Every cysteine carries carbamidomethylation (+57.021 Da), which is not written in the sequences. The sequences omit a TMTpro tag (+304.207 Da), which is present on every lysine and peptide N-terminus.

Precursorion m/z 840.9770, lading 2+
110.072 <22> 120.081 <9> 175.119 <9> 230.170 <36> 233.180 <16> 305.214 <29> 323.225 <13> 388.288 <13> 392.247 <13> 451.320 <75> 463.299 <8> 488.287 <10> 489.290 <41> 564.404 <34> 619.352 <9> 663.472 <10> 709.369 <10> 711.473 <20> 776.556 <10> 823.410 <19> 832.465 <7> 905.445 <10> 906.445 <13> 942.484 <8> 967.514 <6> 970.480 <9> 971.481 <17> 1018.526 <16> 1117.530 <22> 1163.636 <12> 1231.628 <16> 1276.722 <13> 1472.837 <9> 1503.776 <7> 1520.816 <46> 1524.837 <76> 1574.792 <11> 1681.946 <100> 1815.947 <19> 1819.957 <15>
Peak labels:
451.320 y1
564.404 y2
711.473 y3
392.247 b1
709.369 b4
823.410 b5
970.480 b6
942.484 a6
832.465 precursor-NH3++
120.081 F immonium
305.214 tag ion
Likeliest peptide: SSTENFFLK - confident, 99%
Modified residues: only the fixed ones
Molecular formula: C65[13C]14H123N13[15N]4O22
Calculated mass: 1679.9380 Da
Share of listed intensity explained: 28%
Bonds covered: 6 of 8
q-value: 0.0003
Organism: Python bivittatus
Order taken from the database: S2-E4

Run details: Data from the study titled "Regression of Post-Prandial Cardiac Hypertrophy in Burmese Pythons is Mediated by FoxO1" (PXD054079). The sample was sourced from Python bivittatus. Sample conditions: material: heart ventricle tissue; mixed: pooled feeding timepoints (TMT multiplex). Digestion: trypsin. Tandem mass spectra were obtained on Q Exactive HF-X. Charge deconvolution was applied to those fragments whose charge was readable.